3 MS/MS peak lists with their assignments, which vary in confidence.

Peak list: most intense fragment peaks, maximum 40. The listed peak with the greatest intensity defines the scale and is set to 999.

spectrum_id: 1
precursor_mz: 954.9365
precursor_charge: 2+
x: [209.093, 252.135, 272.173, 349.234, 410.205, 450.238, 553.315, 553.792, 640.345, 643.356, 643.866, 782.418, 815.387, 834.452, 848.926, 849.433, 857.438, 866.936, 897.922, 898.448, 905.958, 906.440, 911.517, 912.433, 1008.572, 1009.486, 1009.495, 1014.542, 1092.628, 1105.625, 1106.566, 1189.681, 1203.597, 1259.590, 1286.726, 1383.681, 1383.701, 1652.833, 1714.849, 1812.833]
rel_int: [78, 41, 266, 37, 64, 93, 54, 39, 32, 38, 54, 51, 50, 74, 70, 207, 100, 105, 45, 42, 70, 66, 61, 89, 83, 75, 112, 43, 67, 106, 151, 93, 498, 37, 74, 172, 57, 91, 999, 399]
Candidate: SAPT(ph)APTPPPPPPPAT(ph)PR (50%); else S(ph)APTAPTPPPPPPPAT(ph)PR (20%); else SAPTAPT(ph)PPPPPPPAT(ph)PR (20%)
Ion assignments for the leading candidate: 272.17: y2, 410.21: b5-H3PO4, 553.32: y11-H3PO4^2, 553.79: y10^2, 815.39: y7, 905.96: precursor-H3PO4^2, 911.52: y9-H3PO4, 912.43: y8, 1008.57: y10-H3PO4, 1009.49: y9, 1105.63: y11-H3PO4, 1106.57: y10, 1203.60: y11, 1383.68: y13-H2O, 1652.83: y16-H3PO4

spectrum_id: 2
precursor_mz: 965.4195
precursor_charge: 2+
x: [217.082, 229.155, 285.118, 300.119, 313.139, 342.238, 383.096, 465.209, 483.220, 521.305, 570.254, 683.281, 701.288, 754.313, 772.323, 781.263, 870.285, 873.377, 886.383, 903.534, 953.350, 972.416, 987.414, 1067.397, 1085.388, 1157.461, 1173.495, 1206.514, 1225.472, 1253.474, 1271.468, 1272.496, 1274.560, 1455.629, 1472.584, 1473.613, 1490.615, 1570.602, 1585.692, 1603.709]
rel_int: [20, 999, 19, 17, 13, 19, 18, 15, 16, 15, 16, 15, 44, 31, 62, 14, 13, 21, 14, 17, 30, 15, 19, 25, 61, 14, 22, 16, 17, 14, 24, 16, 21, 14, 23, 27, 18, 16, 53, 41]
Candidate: SGGT(ph)PTSMATNWTSEIPL (75%); else S(ph)GGTPTSMATNWTSEIPL (20%)
Ion assignments for the leading candidate: 217.08: internal-SE, 229.16: y2, 285.12: b4-H3PO4, 342.24: y3, 383.10: b4, 483.22: b6-H3PO4, 570.25: b7-H3PO4, 701.29: b8-H3PO4, 772.32: b9-H3PO4, 781.26: b8-H2O, 870.29: b9, 873.38: b10-H3PO4, 953.35: b10-H2O, 987.41: b11-H3PO4, 1067.40: b11-H2O, 1085.39: b11, 1173.50: b12-H3PO4, 1253.47: b12-H2O, 1271.47: b12, 1274.56: b13-H3PO4, 1490.62: b15-H3PO4, 1570.60: b15-H2O, 1603.71: b16-H3PO4

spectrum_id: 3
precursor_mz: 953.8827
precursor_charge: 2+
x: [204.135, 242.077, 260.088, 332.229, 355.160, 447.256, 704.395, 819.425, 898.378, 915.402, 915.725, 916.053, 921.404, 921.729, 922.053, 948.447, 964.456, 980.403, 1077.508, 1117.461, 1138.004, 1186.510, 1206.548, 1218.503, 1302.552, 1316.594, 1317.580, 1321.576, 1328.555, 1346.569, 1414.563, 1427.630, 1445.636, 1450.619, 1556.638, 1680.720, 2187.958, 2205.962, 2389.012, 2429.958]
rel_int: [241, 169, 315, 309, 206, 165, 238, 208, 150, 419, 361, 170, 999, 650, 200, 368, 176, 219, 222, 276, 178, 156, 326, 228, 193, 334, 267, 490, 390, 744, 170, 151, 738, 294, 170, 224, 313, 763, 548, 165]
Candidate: (pyro)-QDTEEDEEEDEKDKGK (98%)
Chemical formula: C75H115N19O39
Calculated mass: 1905.7600 Da
Cleavages seen: 11 of 15
Ion assignments: 204.14: y2, 332.23: y3, 447.26: y4, 704.40: y6, 819.43: y7, 898.38: y15^2, 1077.51: y9, 1206.55: y10, 1321.58: y11, 1450.62: y12, 1680.72: y14

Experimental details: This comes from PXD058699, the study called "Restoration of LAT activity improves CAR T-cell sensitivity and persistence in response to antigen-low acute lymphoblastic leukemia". Sample: Homo sapiens. Enzymatic digestion was performed using trypsin. Tandem mass spectra were obtained on Q Exactive HF-X. Multiply charged fragments may be listed at their singly charged m/z, since the data were charge-deconvoluted.